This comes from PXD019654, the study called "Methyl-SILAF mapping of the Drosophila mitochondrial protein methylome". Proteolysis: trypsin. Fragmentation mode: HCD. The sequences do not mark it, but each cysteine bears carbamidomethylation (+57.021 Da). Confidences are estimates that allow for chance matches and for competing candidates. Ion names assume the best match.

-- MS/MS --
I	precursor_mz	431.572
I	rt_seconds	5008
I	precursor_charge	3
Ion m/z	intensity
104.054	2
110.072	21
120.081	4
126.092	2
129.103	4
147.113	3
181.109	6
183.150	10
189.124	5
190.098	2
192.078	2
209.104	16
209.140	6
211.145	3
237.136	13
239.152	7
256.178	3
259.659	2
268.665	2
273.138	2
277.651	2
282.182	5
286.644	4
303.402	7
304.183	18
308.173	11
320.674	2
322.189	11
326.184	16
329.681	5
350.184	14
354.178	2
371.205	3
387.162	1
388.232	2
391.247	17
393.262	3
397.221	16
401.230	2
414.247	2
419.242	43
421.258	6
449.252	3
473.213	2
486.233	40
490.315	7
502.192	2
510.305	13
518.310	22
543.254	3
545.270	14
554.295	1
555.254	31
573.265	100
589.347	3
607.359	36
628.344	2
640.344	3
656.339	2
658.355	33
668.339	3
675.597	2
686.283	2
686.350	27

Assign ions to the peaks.
H immonium at 110.07 | internal AH-CO at 181.11 | internal LP-CO at 183.15 | y2 at 189.12 | internal AH at 209.10 | internal HV-CO at 209.14 | internal LP at 211.15 | internal HV at 237.14 | b2-NH3 at 239.15 | b2 at 256.18 | internal PLA at 282.18 | y6 2+ at 304.18 | y3-H2O at 308.17 | internal LAH at 322.19 | y3 at 326.18 | b3-NH3 at 354.18 | b3 at 371.21 | internal RDD at 387.16 | y4 at 397.22 | internal PLAH at 419.24 | internal LAHV at 421.26 | b4 at 486.23 | y5 at 510.31 | internal PLAHV at 518.31 | a5 at 545.27 | b5-H2O at 555.25 | b5 at 573.27 | y6 at 607.36 | a6 at 658.36 | b6-H2O at 668.34 | b6 at 686.35

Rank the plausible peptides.
VRDDSLPLAHVA, probability 99%

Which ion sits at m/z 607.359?
m/z 607.359 represents y6, namely the last 6 residues (PLAHVA), charge 1+.

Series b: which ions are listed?
b2, b3, b4, b5 and b6.